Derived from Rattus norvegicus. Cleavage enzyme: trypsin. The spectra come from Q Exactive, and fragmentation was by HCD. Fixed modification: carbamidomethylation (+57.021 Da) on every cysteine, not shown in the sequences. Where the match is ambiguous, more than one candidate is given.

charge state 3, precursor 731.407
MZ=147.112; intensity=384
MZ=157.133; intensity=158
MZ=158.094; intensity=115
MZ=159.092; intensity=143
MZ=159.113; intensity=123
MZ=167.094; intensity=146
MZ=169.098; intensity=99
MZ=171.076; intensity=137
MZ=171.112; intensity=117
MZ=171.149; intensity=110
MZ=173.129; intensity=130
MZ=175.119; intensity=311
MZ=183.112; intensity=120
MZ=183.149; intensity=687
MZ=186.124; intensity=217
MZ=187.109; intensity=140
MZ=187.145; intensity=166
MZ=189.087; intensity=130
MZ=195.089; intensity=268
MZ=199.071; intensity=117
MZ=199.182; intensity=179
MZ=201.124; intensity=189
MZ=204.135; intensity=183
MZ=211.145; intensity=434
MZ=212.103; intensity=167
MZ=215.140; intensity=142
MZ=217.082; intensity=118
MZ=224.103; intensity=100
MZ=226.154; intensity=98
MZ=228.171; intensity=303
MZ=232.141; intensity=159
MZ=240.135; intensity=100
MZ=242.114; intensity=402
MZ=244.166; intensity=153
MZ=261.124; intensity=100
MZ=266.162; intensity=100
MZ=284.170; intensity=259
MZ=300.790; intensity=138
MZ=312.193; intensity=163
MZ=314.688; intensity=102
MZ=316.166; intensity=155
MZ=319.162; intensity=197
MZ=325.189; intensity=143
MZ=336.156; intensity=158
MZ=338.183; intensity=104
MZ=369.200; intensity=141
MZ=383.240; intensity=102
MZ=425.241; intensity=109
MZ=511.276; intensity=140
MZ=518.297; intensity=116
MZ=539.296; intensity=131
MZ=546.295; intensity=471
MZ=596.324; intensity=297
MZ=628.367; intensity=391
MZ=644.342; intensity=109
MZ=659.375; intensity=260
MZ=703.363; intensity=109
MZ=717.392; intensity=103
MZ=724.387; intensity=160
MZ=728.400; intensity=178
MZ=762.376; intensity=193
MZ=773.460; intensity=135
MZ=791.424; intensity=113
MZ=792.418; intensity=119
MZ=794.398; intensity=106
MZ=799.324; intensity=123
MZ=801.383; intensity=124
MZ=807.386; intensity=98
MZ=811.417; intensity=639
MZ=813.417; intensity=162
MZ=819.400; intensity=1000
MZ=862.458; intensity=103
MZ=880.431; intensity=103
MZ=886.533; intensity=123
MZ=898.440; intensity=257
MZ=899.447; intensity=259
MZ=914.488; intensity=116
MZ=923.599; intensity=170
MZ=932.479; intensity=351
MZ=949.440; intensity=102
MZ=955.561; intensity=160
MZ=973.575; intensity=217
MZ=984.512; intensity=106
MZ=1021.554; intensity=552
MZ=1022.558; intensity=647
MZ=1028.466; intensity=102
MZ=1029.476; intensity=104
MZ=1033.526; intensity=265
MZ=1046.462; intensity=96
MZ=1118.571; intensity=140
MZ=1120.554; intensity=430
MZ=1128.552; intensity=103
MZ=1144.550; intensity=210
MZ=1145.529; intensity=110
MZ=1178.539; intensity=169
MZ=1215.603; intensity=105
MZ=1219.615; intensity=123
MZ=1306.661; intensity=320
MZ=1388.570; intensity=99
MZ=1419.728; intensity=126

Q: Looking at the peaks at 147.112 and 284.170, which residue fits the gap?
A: Taking the difference yields 137.058, in agreement with histidine (H), residue mass 137.059.

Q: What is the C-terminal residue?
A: K, lysine.

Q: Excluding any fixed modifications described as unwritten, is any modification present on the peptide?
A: No, none.

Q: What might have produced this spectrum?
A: VKPLTYAISVSTLGTDYVHK (confidence 99%)

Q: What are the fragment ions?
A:
| m/z | ion |
|---|---|
| 147.112 | y1 |
| 211.145 | b2-NH3 |
| 228.171 | b2 |
| 266.162 | y2-H2O |
| 284.170 | y2 |
| 312.193 | int. PLT |
| 336.156 | int. TYA |
| 383.240 | y3 |
| 546.295 | y4 |
| 659.375 | int. PLTYAI |
| 762.376 | y6 |
| 773.460 | b7 |
| 801.383 | y7-H2O |
| 819.400 | y7 |
| 886.533 | b8 |
| 914.488 | y8-H2O |
| 932.479 | y8 |
| 955.561 | b9-H2O |
| 973.575 | b9 |
| 1033.526 | y9 |
| 1120.554 | y10 |
| 1219.615 | y11 |
| 1306.661 | y12 |
| 1419.728 | y13 |

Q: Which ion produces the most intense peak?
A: At m/z 819.400: y7, corresponding to the last 7 residues (GTDYVHK), charge 1+.

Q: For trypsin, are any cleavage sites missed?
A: No missed cleavages.

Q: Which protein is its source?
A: Glutaminase liver isoform, mitochondrial (Gls2, P28492), residues 221 to 240; it is shared, with other genes numbering 1.

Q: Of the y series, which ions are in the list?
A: y1, y2, y3, y4, y6, y7, y8, y9, y10, y11, y12 and y13.